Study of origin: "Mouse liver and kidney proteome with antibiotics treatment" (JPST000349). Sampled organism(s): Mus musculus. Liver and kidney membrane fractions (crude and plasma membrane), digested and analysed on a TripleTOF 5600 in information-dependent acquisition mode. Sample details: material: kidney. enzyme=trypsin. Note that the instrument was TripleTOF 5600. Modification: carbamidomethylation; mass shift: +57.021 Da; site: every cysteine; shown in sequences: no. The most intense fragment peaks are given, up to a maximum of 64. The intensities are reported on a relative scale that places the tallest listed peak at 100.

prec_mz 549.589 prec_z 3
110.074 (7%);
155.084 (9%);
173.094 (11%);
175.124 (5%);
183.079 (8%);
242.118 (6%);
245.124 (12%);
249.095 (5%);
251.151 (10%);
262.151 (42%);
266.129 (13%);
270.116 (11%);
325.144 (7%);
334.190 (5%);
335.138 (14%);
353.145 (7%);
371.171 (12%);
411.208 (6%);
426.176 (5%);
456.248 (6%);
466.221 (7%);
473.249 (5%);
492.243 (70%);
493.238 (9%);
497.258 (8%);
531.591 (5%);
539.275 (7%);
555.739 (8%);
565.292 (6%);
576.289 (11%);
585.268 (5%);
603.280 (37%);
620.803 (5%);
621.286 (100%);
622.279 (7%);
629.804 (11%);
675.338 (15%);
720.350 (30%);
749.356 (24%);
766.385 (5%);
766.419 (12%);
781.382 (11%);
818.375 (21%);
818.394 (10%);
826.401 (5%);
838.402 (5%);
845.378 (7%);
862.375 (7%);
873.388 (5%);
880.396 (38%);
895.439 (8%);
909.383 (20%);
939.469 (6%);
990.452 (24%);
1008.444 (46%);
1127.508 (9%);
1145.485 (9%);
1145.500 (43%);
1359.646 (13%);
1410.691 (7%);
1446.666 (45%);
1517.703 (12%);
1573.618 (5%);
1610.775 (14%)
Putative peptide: EASTIHQCVETESR (99%)
Mods: only the fixed ones
Calculated monoisotopic mass: 1645.7366 Da
Bonds covered: 11 of 13
Residues whose order the peaks leave open: T11-E12, S13-R14
Ion assignments: 173.09 a2 | 183.08 b2-H2O | 245.12 y2-NH3 | 251.15 int IH | 262.15 y2 | 492.24 y4 | 603.28 y5-H2O | 621.29 y5 | 629.80 y10^2 | 720.35 y6 | 749.36 b7-H2O | 862.38 y7-H2O | 880.40 y7 | 909.38 b8-H2O | 1008.44 y8 | 1127.51 y9-H2O | 1145.50 y9 | 1359.65 y11 | 1446.67 y12 | 1517.70 y13